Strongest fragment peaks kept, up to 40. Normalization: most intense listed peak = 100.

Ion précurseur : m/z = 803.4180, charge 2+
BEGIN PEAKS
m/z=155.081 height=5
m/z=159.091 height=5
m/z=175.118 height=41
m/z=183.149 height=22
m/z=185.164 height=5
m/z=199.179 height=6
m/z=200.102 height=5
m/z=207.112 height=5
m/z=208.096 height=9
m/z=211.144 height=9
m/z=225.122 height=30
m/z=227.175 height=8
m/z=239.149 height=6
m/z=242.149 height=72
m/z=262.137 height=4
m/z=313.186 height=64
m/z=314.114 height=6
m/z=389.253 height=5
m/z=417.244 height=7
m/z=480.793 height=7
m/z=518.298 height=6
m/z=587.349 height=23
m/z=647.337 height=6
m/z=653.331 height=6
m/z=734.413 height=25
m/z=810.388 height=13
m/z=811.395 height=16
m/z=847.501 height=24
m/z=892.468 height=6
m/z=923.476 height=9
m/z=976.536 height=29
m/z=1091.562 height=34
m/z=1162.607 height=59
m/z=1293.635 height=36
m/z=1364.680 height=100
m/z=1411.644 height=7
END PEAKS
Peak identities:
  175.12 y1
  417.24 y3
  587.35 y5
  734.41 y6
  847.50 y7
  976.54 y8
  1091.56 y9
  1162.61 y10
  1293.64 y11
  1364.68 y12
  242.15 b2
  313.19 b3
  225.12 b2-NH3
  199.18 internal LI-CO
  200.10 internal QA
  227.18 internal LI
ID: LQAMADELFGLIER (confidence 99%)
Theoretical neutral mass: 1604.8232 Da | Precursor mass error: -1.1 ppm | Explained intensity: 78% | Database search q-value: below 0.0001 | Protein's organism: Pseudomonas aeruginosa | Order taken from the database: L1-Q2, G10-L11, I12-E13

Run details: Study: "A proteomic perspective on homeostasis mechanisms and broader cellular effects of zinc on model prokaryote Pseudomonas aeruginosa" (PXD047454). Sampled organism(s): Pseudomonas aeruginosa PAO1. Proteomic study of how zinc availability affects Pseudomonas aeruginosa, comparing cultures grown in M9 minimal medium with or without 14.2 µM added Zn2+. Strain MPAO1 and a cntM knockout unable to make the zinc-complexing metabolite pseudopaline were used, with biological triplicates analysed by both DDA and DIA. The sample: material: cells; medium: M9 minimal medium; time: 16 h (mid-log phase). Digested with trypsin. Recorded on Q Exactive.